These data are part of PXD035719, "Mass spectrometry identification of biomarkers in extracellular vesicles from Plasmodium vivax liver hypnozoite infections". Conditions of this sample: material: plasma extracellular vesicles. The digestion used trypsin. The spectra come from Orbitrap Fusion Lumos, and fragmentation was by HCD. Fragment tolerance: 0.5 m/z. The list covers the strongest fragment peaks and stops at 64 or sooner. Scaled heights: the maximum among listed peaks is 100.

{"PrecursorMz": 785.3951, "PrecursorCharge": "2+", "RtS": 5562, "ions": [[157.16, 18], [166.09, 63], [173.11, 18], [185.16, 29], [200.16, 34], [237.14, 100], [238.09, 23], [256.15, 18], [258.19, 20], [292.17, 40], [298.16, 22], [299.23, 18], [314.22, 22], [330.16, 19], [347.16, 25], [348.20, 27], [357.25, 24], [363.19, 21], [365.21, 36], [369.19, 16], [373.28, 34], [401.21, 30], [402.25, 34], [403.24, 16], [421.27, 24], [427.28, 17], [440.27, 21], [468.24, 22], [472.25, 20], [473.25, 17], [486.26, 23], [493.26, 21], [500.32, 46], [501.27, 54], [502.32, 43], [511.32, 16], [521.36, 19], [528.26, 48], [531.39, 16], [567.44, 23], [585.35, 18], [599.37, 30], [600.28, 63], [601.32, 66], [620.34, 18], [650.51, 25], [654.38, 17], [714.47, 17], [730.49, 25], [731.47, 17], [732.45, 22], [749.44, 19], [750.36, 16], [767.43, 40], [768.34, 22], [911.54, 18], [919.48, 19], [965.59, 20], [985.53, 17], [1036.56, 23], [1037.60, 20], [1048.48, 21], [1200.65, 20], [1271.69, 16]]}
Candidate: AALTEVSLGSIYQAM[+15.9949], confident, 99%
Calculated monoisotopic mass: 1568.7756 Da
Precursor error: +0.0 ppm
Matched intensity: 30%
Bonds covered: 8 of 14
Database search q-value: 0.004
Observed mass: 1568.776 Da
Peak identities:
- y1, 166.09
- y2, 237.14
- b3, 256.15
- y3-H2O, 347.16
- y3-NH3, 348.20
- b4, 357.25
- y3, 365.21
- b5-H2O, 468.24
- b5, 486.26
- y4, 528.26
- b6-H2O, 567.44
- b6, 585.35
- b7-H2O, 654.38
- b8-H2O, 767.43
- b10-H2O, 911.54
- y9, 985.53